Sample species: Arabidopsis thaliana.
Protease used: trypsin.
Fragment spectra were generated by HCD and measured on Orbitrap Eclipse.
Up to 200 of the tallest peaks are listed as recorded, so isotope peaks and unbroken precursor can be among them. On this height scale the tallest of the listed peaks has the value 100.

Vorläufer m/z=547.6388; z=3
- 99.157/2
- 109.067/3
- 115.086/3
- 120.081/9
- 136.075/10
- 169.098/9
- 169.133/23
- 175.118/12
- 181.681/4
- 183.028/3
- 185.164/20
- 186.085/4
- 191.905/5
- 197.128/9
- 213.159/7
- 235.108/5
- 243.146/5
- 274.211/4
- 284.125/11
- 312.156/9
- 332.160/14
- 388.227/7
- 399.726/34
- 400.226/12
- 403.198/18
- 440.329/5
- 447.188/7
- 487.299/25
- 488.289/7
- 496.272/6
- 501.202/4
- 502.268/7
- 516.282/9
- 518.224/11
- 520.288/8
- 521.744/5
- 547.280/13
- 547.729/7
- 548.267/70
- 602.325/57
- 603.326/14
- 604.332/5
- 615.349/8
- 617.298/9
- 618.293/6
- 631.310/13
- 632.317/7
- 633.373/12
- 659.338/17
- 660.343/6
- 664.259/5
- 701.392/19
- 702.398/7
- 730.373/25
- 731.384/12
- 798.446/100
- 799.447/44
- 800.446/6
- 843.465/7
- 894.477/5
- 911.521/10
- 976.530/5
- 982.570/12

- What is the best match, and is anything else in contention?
  VIDPAYALPVDVVNR
P(correct): 0.99
Next best: nothing close

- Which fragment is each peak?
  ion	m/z
Imm-Y	136.075
int(PA)	169.098
int(PV-CO)	169.133
y(1)	175.118
a(2)	185.164
int(PV)	197.128
b(2)	213.159
int(AY)	235.108
int(DPA)	284.125
int(PVD)	312.156
int(PAY)	332.160
y(3)	388.227
y(7) 2+	399.726
y(7) 2+ iso1	400.226
int(PAYA)	403.198
int(DPAY)	447.188
y(4)	487.299
b(5)	496.272
int(PAYAL)	516.282
y(5)	602.325
y(5) iso1	603.326
y(5) iso2	604.332
b(6)	659.338
b(6) iso1	660.343
y(6)	701.392
y(6) iso1	702.398
b(7)	730.373
y(7)	798.446
y(7) iso1	799.447
y(7) iso2	800.446
b(8)	843.465
y(8)	911.521
y(9)	982.570